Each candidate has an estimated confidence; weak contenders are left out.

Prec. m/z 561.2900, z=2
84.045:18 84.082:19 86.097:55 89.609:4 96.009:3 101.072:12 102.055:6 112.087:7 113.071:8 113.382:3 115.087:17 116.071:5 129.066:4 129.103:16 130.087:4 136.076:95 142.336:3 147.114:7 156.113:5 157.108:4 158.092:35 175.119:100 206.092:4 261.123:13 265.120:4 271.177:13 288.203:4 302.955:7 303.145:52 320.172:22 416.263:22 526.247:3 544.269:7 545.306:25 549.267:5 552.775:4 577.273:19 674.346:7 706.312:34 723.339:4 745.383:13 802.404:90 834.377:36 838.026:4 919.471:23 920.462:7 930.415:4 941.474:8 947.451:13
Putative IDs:
1. YRGAEEQLR (0.99)
Calculated monoisotopic mass: 1120.5625 Da | Precursor error: +2.6 ppm | Bond coverage: 7 of 8 | Protein match: Periplakin (PPL, O60437) | Position in protein: 1202-1210 | Species: Homo sapiens | Neutral mass: 1120.565 Da
Identified fragments: 84.045 immonium E-H2O, 86.097 immonium L/I, 101.072 immonium Q, 102.055 immonium E, 112.087 immonium R-NH3, 129.066 int. GA, 136.076 immonium Y, 157.108 y1-H2O, 158.092 y1-NH3, 175.119 y1, 271.177 y2-NH3, 288.203 y2, 303.145 b2-NH3, 320.172 b2, 416.263 y3, 545.306 y4, 552.775 prec-NH3²⁺, 577.273 b5, 674.346 y5, 706.312 b6, 745.383 y6, 802.404 y7, 834.377 b7, 941.474 y8-NH3, 947.451 b8

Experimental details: Taxon: Homo sapiens. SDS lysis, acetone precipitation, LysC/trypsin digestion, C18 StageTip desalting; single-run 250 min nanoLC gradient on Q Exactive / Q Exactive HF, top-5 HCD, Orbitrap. Conditions of this sample: material: cell line; strain: OVCAR3. Digestion protease: trypsin. These are HCD spectra.